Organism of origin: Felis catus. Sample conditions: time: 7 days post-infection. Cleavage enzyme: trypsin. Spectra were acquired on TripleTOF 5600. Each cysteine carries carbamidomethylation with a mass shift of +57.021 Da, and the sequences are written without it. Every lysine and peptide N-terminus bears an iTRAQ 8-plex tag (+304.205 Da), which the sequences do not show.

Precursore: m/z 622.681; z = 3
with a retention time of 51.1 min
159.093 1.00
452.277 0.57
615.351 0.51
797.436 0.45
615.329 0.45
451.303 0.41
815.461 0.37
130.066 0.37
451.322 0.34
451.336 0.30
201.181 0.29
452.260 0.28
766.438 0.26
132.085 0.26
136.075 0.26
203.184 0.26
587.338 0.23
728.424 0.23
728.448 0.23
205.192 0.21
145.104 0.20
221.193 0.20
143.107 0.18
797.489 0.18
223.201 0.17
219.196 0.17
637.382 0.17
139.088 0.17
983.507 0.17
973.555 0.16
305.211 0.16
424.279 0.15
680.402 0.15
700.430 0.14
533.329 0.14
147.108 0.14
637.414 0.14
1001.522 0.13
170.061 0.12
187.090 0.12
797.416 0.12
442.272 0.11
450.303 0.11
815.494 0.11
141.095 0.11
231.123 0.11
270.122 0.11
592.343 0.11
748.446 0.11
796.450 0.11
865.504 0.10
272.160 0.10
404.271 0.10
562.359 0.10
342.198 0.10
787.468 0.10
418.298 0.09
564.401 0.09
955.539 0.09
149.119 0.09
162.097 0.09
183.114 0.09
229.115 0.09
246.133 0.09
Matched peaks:
- 451.322: y1 +K
- 766.438: y3 +EW
- 865.504: y4 +V
- 452.277: b1 +F
- 615.351: b2 +Y
- 728.424: b3 +L
- 815.461: b4 +S
- 1001.522: b5 +W
- 797.436: b4-H2O
- 424.279: a1
- 700.430: a3
- 136.075: immonium Y
- 159.093: immonium W
- 305.211: cleaved tag
Best candidate: FYLSWVEWK
Estimated probability: 0.99
PTMs: only the fixed ones | Matched intensity: 36% | From protein: Perilipin (PLIN2, A0ABI7YFT5) | Residues: 281-289 | Protein's organism: Felis catus | Precursor neutral mass: 1865.021 Da